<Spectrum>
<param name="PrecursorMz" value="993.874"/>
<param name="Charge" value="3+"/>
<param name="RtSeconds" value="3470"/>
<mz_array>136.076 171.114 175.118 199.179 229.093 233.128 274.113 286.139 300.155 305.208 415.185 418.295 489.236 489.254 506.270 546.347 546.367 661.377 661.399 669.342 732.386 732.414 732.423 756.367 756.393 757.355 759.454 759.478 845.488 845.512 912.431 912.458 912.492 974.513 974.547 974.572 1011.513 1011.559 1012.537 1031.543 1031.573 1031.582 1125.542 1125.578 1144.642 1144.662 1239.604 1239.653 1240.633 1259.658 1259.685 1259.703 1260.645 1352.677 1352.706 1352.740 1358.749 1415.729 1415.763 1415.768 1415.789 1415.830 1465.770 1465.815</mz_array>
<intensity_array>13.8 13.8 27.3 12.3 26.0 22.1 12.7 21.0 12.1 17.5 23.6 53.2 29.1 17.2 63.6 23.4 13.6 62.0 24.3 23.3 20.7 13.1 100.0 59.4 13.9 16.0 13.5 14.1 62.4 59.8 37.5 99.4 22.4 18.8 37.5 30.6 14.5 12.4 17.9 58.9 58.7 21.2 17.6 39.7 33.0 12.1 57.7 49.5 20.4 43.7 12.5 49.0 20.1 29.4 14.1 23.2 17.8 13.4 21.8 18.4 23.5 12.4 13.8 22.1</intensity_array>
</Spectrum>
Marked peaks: {"732.423": "b4", "912.458": "y8", "506.270": "y4", "661.377": "b3", "845.512": "b5", "756.367": "y6", "1031.573": "b7", "1239.604": "y11", "418.295": "b1", "1125.578": "y10", "974.547": "b6", "1144.642": "b8", "175.118": "y1", "229.093": "internal NN", "415.185": "internal EGLD", "546.347": "b2", "669.342": "y5", "286.139": "internal GLD", "1415.768": "b11", "1358.749": "b10", "489.254": "y4-NH3", "1011.513": "y9", "1352.706": "y12", "1465.770": "y13", "136.076": "imm. Y", "171.114": "internal GL", "1259.685": "b9", "300.155": "internal DAI"}
Rank 1: (itraq8)-IQDAIEGLDVGVLINNVGVSYPYAR
Confidence: 99%
Modified residues: an iTRAQ 8-plex tag on the N-terminus; Elemental formula: C127[13C]7H215N34[15N]O41; Monoisotopic mass: 2978.6020 Da; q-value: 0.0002; Observed mass: 2978.600 Da; Order taken from the database: G18-V19, P22-A24

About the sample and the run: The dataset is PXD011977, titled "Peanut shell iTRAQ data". Sample: Arachis hypogaea. Enzyme used for proteolysis: trypsin. Run on TripleTOF 5600.